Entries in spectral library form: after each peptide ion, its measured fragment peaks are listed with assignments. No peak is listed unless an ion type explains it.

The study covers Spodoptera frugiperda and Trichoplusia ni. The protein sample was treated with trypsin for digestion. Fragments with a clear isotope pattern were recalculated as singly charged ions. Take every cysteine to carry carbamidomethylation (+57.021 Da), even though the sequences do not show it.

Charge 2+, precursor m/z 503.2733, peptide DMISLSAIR
173.129 2 internal IS-28
175.119 5 y1
201.124 3 internal IS
219.080 37 a2
229.064 2 b2-18
247.075 27 b2
271.177 2 y2-17
288.203 1 y2
359.193 1 internal SLSA
359.241 3 y3
360.159 3 b3
429.180 3 b4-18
429.245 1 y4-17
446.273 18 y4
447.191 2 b4
559.357 20 y5
628.380 3 y6-18
646.389 100 y6
741.459 3 y7-18
759.473 48 y7
Conf.: firm, 99%

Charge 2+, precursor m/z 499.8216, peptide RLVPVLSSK
129.102 7 y1-18
130.086 2 y1-17
147.113 10 y1
216.135 2 y2-18
233.660 2 b4^2
234.145 9 y2
321.179 7 y3
369.262 3 b3
434.262 2 y4
537.392 2 a5
565.385 12 b5
630.385 3 y6
650.473 2 a6
678.467 15 b6
747.490 2 b7-18
765.497 10 b7
824.542 2 a8
852.527 3 b8
998.640 100 precursor
Conf.: firm, 99%

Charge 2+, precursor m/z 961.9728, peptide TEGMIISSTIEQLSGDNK
129.102 3 y1-18
189.069 3 internal GM
203.102 10 a2
215.139 2 internal TI
231.097 15 b2
244.129 2 y2-17
258.109 3 internal EQ
261.155 11 y2
270.109 3 b3-18
288.119 85 b3
302.153 6 internal GMI
318.112 9 internal EGM
371.193 8 internal IEQ
376.184 2 y3
389.201 3 internal ISST
391.166 13 a4
401.149 12 b4-18
419.160 39 b4
433.204 13 y4
504.248 8 a5
514.229 16 b5-18
520.237 35 y5
532.246 20 b5
627.323 3 b6-18
633.319 20 y6
645.334 2 b6
743.373 3 y7-18
744.355 10 y7-17
761.376 14 y7
890.422 27 y8
920.436 2 b9
1003.508 18 y9
1104.549 20 y10
1191.590 28 y11
1261.583 7 y12-17
1278.616 100 y12
1391.702 69 y13
1504.792 11 y14
Conf.: firm, 99%